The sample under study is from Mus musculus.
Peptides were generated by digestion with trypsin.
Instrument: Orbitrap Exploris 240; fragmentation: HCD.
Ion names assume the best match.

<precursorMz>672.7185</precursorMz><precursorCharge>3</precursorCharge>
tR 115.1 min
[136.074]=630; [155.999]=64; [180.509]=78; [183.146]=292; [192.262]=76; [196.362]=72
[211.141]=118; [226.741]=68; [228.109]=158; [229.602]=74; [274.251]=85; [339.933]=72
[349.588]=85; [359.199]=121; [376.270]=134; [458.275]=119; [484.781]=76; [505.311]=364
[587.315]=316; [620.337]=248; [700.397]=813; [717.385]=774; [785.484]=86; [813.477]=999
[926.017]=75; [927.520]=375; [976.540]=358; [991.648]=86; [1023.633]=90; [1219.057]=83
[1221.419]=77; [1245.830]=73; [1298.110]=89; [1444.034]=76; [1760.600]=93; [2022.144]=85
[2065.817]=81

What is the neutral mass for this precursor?
Mass (neutral) 2015.134 Da, computed as (m/z − 1.00728) × 3.

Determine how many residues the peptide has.
Its length is 13 residues.

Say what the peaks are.
376.270: y1 +K[TMT6plex]
505.311: y2 +E
620.337: y3 +D
717.385: y4 +P
359.199: y4++
927.520: y6 +PL
458.275: b2 +[TMT6plex]-LD
587.315: b3 +Q[Deamidated]
700.397: b4 +L
813.477: b5 +I
976.540: b6 +Y
785.484: a5
183.146: internal-IP-CO
211.141: internal-IP
136.074: Y immonium

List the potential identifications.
{"[TMT6plex]-LDQ[Deamidated]LIYIPLPDEK[TMT6plex]": 0.99}

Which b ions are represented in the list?
b2, b3, b4, b5 and b6.